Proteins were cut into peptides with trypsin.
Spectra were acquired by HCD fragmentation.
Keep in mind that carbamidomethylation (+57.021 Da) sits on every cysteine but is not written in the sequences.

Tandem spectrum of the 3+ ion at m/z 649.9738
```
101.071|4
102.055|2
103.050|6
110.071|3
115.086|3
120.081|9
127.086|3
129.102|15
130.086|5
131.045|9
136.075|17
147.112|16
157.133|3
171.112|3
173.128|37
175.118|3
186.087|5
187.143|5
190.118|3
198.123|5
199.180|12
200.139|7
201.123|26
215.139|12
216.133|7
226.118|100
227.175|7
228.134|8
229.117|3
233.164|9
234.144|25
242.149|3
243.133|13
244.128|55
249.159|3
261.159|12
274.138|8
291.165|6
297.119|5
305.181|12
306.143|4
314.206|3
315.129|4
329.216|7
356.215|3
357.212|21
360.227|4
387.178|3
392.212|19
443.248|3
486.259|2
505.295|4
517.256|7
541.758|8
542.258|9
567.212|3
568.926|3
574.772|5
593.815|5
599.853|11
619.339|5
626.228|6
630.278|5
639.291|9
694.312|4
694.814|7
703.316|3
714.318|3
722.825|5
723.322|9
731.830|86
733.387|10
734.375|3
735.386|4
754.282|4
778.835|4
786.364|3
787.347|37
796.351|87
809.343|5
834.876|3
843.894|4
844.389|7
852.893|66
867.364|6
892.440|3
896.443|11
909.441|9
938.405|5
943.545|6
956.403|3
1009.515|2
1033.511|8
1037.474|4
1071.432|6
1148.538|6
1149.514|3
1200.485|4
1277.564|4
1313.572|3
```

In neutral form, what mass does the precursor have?
Using (m/z − 1.00728) × 3, the mass is 1946.900 Da.

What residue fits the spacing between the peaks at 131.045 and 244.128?
A difference of 113.083 is observed; it matches leucine or isoleucine (L/I), residue mass 113.084.

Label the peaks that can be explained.
y1 +K = 147.112, y2 +S = 234.144, y3 +A = 305.181, y4 +S = 392.212, y5 +L = 505.295, y6 +N = 619.339, y7 +N = 733.387, y8 +Y = 896.443, y9 +H = 1033.511, y9 2+ = 517.256, y10 +D = 1148.538, y10 2+ = 574.772, y11 +E = 1277.564, y11 2+ = 639.291, y12 2+ +Q = 703.316, y13 2+ +G = 731.830, y14 2+ +E = 796.351, y15 2+ +L = 852.893, y16 2+ +L = 909.441, b1 +[+43.0058]-S = 131.045, b2 +L = 244.128, b3 +L = 357.212, b4 +E = 486.259, y1-H2O = 129.102, y1-NH3 = 130.086, y11-H2O 2+ = 630.278, y12-H2O 2+ = 694.312, y13-H2O 2+ = 722.825, y13-NH3 2+ = 723.322, y14-H2O 2+ = 787.347, y15-H2O 2+ = 843.894, b2-H2O = 226.118, a1 = 103.050, a2 = 216.133, a3 = 329.216, int. LS-CO = 173.128, int. GQ = 186.087, int. LL-CO = 199.180, int. NL-CO = 200.139, int. LS = 201.123, int. LE-CO = 215.139, int. LL = 227.175, int. NL = 228.134, int. LE = 243.133, int. EGQ-H2O = 297.119, int. EGQ = 315.129, int. LLE = 356.215, Imm-Q = 101.071, Imm-E = 102.055, Imm-H = 110.071, Imm-Y = 136.075, y15-H2O 2+ iso1 = 844.389

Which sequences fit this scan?
[+43.0058]-SLLEGQEDHYNNLSASK
Confidence: 99%
Alternative assignments: none found

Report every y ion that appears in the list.
y1, y2, y3, y4, y5, y6, y7, y8, y9, y10, y11, y12, y13, y14, y15 and y16.

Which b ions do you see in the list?
b1, b2, b3 and b4.